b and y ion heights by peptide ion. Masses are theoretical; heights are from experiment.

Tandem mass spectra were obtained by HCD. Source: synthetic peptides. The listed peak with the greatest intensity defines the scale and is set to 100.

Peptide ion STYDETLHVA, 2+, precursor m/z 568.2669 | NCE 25
'189.087','49.0' [b2]
'189.123','5.0' [y2]
'326.182','15.0' [y3]
'352.150','2.0' [b3]
'439.266','8.0' [y4]
'467.177','6.0' [b4]
'474.227','47.0' [y8++]
'524.751','12.0' [y9++]
'540.314','16.0' [y5]
'669.357','25.0' [y6]
'697.268','1.0' [b6]
'784.384','56.0' [y7]
'810.352','1.0' [b7]
'947.447','100.0' [y8]
'1048.495','2.0' [y9]

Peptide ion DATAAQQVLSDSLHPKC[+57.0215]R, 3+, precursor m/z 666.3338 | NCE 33
'175.119','14.0' [y1]
'187.071','26.0' [b2]
'288.119','25.0' [b3]
'335.150','9.0' [y2]
'359.156','14.0' [b4]
'430.193','8.0' [b5]
'449.240','9.0' [y7++]
'463.245','3.0' [y3]
'506.753','4.0' [y8++]
'550.269','21.0' [y9++]
'560.297','100.0' [y4]
'606.811','39.0' [y10++]
'656.346','28.0' [y11++]
'697.356','32.0' [y5]
'720.375','22.0' [y12++]
'784.404','16.0' [y13++]
'810.440','3.0' [y6]
'819.923','35.0' [y14++]
'855.441','16.0' [y15++]
'897.472','25.0' [y7]
'898.463','8.0' [b9]
'905.965','7.0' [y16++]
'1012.499','12.0' [y8]
'1099.531','28.0' [y9]
'1100.522','12.0' [b11]
'1212.615','29.0' [y10]
'1311.684','9.0' [y11]

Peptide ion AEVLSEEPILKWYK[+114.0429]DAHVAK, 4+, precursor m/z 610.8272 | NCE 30
'147.113','3.0' [y1]
'201.087','70.0' [b2]
'218.150','4.0' [y2]
'300.155','28.0' [b3]
'317.218','3.0' [y3]
'413.239','3.0' [b4]
'454.277','4.0' [y4]
'523.275','2.0' [y8++]
'525.314','7.0' [y5]
'561.651','21.0' [y13+++]
'616.315','4.0' [y9++]
'640.341','6.0' [y6]
'647.679','1.0' [y15+++]
'676.690','12.0' [y16+++]
'680.362','11.0' [y10++]
'708.697','3.0' [b17+++]
'714.385','7.0' [y17+++]
'736.904','16.0' [y11++]
'747.407','2.0' [y18+++]
'793.446','7.0' [y12++]
'841.972','100.0' [y13++]
'882.479','4.0' [y7]
'906.494','23.0' [y14++]
'971.015','18.0' [y15++]
'1014.531','55.0' [y16++]
'1045.542','4.0' [y8]
'1071.073','6.0' [y17++]
'1231.622','6.0' [y9]
'1359.717','2.0' [y10]

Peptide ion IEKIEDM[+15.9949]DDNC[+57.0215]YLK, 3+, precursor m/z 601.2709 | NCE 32
'147.113','75.0' [y1]
'243.134','64.0' [b2]
'260.197','54.0' [y2]
'292.149','2.0' [y4++]
'349.171','2.0' [y5++]
'364.695','10.0' [b6++]
'371.229','57.0' [b3]
'423.260','33.0' [y3]
'438.213','4.0' [b7++]
'484.313','16.0' [b4]
'495.726','3.0' [b8++]
'537.715','5.0' [y8++]
'553.240','3.0' [b9++]
'583.291','37.0' [y4]
'595.229','2.0' [y9++]
'610.261','6.0' [b10++]
'613.356','14.0' [b5]
'690.276','8.0' [b11++]
'697.334','71.0' [y5]
'716.292','4.0' [y11++]
'728.383','22.0' [b6]
'780.339','88.0' [y12++]
'812.361','58.0' [y6]
'828.350','1.0' [b13++]
'844.861','100.0' [y13++]
'875.418','2.0' [b7]
'927.388','70.0' [y7]
'990.445','2.0' [b8]
'1074.423','21.0' [y8]
'1105.472','3.0' [b9]
'1189.450','21.0' [y9]
'1219.515','4.0' [b10]
'1318.493','28.0' [y10]
'1379.545','2.0' [b11]
'1431.577','16.0' [y11]
'1542.609','3.0' [b12]